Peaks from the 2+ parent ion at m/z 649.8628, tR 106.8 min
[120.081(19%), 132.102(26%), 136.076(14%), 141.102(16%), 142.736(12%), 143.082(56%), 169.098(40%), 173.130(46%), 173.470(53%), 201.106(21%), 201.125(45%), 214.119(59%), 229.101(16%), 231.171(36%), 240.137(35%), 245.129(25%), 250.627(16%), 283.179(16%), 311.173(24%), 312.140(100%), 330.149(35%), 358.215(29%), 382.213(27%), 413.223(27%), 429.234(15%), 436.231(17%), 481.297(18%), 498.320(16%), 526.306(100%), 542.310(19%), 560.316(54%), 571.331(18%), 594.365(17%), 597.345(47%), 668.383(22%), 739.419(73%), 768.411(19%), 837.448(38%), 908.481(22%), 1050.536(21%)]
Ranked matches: {"AAAPAPFLPMTVL": "99%"}
PTMs: none
Formula: C62H99N13O15S
Bond coverage: 7 of 12
Protein: Transcription factor 7 (Tcf7, Q00417)
Residues: 407-419
Protein's organism: Mus musculus
Neutral mass: 1297.711 Da
Annotated peaks: 120.081 = imm(F) | 132.102 = y1 | 143.082 = b2 | 214.119 = b3 | 231.171 = y2 | 240.137 = internal-AAP | 283.179 = a4 | 311.173 = b4 | 312.140 = internal-PMT-H2O | 330.149 = internal-PMT | 358.215 = internal-PFL | 382.213 = b5 | 413.223 = internal-PAPF | 526.306 = internal-PAPFL | 542.310 = y5-H2O | 560.316 = y5 | 739.419 = b8

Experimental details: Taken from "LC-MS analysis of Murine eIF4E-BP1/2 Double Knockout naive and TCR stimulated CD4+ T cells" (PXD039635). This one is from Mus musculus. Recorded for this sample: material: CD4+ T cells. Protease for the digest: trypsin. Note that the instrument was Orbitrap Fusion.